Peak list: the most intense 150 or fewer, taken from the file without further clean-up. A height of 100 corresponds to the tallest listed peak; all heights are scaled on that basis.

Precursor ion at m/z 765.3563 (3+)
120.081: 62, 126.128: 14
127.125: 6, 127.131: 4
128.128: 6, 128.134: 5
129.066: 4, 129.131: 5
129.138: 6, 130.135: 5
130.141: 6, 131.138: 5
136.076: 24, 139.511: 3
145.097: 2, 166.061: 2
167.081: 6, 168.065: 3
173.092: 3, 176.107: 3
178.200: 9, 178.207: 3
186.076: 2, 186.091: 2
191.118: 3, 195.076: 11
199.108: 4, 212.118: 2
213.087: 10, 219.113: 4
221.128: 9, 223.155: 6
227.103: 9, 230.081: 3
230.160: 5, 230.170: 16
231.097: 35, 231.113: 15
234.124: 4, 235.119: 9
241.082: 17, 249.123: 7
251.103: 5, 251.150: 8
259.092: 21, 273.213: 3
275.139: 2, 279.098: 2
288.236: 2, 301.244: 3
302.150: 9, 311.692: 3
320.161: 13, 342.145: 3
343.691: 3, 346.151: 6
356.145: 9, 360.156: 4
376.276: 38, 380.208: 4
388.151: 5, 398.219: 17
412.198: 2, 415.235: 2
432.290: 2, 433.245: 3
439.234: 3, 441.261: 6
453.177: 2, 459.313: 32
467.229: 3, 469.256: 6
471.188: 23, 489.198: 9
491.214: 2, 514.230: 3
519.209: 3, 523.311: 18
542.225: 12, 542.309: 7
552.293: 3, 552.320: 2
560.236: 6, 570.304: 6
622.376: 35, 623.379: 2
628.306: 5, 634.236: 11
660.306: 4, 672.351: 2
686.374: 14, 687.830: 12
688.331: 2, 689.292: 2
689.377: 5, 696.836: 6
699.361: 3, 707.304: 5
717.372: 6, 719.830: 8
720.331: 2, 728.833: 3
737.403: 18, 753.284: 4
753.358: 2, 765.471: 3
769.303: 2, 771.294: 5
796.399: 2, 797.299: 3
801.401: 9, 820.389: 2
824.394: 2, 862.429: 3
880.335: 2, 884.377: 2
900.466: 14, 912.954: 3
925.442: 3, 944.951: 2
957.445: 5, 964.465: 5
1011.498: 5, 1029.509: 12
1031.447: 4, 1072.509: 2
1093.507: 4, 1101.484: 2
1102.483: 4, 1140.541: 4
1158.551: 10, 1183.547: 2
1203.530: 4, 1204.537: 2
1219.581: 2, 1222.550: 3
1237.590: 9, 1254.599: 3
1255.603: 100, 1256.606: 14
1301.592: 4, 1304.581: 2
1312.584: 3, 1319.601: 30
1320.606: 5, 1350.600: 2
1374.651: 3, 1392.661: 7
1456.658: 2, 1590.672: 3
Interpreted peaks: 120.081 -> Imm-F, 126.128 -> tag reporter, 127.125 -> tag reporter, 127.131 -> tag reporter, 128.128 -> tag reporter, 128.134 -> tag reporter, 129.131 -> tag reporter, 129.138 -> tag reporter, 130.135 -> tag reporter, 130.141 -> tag reporter, 131.138 -> tag reporter, 136.076 -> Imm-Y, 230.170 -> whole tag, 231.097 -> a2+, 241.082 -> b2-H2O+, 259.092 -> b2+, 302.150 -> int. FTA-H2O, 311.692 -> y3-CH4SO++, 320.161 -> int. FTA, 343.691 -> y3++, 356.145 -> int. PEE, 376.276 -> y1+, 388.151 -> b3-H2O+, 398.219 -> int. FLH, 433.245 -> int. TAFL, 459.313 -> y2-CH4SO+, 467.229 -> int. FTAF, 469.256 -> int. AFLH, 489.198 -> b4-H2O+, 519.209 -> int. PEEY, 523.311 -> y2+, 560.236 -> b5-H2O+, 622.376 -> y3-CH4SO+, 623.379 -> y3-CH4SO+ 13C, 628.306 -> y8-CH4SO++, 634.236 -> int. PEEYD, 660.306 -> y8++, 686.374 -> y3+, 696.836 -> y9-CH4SO++, 707.304 -> b6-H2O+, 719.830 -> y9-H2O++, 720.331 -> y9-H2O++ 13C, 728.833 -> y9++, 737.403 -> y4-CH4SO+, 797.299 -> int. PEEYDY, 801.401 -> y4+, 820.389 -> b7-H2O+, 900.466 -> y5-CH4SO+, 912.954 -> y13-CH4SO++, 944.951 -> y13++, 957.445 -> b8-H2O+, 964.465 -> y5+, 1029.509 -> y6-CH4SO+, 1072.509 -> b9+, 1093.507 -> y6+, 1158.551 -> y7-CH4SO+, 1183.547 -> b10-H2O+, 1222.550 -> y7+, 1255.603 -> y8-CH4SO+, 1256.606 -> y8-CH4SO+ 13C, 1301.592 -> y8-H2O+, 1312.584 -> b11-H2O+, 1319.601 -> y8+, 1320.606 -> y8+ 13C, 1392.661 -> y9-CH4SO+, 1456.658 -> y9+, 1590.672 -> b13-H2O+
Peptide: EEFTAFLHPEEYDYM[+15.9949]K[+229.1629]
Probability: 99%
Theoretical neutral mass: 2293.0452 Da | Error: +0.8 ppm | Bonds covered: 11 of 15 | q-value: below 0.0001 | Protein: Calumenin (Calu, O35887) | Order not shown by the fragments: T4-L7

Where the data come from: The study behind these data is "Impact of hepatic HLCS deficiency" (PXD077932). Species of origin: Mus musculus. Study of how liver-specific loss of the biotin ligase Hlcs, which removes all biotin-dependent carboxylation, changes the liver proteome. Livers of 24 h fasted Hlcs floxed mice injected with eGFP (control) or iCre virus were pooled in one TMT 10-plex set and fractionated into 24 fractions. Conditions of this sample: run type: fraction series; material: liver; genotype: Hlcs floxed; time: 24 h fasted; tmt mix: eGFP-injected control and iCre-injected Hlcs liver knockout; fraction: 20. Digestion enzyme: trypsin. Fragmentation by HCD; spectra measured on Orbitrap Fusion Lumos.